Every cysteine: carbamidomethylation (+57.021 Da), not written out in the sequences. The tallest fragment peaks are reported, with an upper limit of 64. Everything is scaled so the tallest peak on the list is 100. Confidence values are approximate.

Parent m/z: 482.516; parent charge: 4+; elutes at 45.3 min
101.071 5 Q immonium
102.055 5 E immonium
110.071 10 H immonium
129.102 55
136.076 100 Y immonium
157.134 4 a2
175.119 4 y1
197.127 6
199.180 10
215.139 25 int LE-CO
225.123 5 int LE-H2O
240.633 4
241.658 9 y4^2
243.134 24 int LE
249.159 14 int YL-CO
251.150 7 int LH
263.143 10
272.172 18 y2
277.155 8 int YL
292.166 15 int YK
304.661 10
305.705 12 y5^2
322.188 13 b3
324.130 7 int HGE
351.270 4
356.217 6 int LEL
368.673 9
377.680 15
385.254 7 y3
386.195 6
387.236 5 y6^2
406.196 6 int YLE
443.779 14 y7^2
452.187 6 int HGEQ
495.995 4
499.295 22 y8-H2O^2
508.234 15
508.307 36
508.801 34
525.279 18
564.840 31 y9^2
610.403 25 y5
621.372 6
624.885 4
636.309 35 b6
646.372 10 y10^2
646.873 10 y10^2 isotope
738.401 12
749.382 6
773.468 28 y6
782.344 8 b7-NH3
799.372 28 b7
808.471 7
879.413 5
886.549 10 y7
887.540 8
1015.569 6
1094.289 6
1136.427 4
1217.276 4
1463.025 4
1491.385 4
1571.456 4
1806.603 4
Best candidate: ALHGEQYLELYKPLPR [very strong, 99%]
Mods: none; Elemental formula: C90H139N23O24; Theoretical neutral mass: 1926.0363 Da; Share of listed intensity explained: 63%; Backbone bonds with an ion: 10 of 15; Protein: Peroxisomal multifunctional enzyme type 2 (Hsd17b4, P51660); Location: 403-418; Taxon: Mus musculus; Residues the ladder does not order: A1-H3, G4-Q6, L8-E9

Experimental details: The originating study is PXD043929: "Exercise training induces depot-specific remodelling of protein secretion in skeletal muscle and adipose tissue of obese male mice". The specimen is from Mus musculus. The sample: material: visceral (epididymal) adipose tissue explant secretome; treatment: exercise training; health: obese; medium: EX-CELL 325 PF CHO serum-free medium. Proteins were proteolysed with trypsin.